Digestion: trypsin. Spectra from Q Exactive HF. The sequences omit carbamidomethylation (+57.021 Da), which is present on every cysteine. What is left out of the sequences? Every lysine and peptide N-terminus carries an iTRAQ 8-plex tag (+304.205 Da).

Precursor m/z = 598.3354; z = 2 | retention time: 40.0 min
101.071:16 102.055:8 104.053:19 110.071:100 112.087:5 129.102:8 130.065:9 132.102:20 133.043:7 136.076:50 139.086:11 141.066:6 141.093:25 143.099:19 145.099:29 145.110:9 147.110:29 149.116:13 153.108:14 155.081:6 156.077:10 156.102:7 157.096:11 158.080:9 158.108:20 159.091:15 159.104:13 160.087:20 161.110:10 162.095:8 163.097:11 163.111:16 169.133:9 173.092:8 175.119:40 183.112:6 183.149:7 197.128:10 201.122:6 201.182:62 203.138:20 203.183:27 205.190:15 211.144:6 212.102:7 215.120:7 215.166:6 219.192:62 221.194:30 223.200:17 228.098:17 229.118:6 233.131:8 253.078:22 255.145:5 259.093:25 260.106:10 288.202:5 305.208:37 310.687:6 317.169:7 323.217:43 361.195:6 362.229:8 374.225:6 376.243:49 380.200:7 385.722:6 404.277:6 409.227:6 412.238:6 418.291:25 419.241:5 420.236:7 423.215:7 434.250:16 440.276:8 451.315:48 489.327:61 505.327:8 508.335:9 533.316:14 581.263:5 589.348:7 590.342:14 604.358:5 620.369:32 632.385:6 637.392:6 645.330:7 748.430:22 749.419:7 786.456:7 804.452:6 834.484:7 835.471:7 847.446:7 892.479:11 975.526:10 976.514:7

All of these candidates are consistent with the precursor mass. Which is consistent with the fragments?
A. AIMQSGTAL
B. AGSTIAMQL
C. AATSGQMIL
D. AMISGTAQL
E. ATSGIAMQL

A, which is AIMQSGTAL. The b and y ions that match come to 8 for A, 2 for B, 2 for C, 3 for D and 2 for E.

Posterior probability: 99%
Peak annotations: {"132.102": "y1", "203.138": "y2", "376.243": "b1", "489.327": "b2", "620.369": "b3", "748.430": "b4", "835.471": "b5", "892.479": "b6", "975.526": "b7-18", "976.514": "b7-17", "101.071": "imm. Q", "104.053": "imm. M", "305.208": "whole tag"}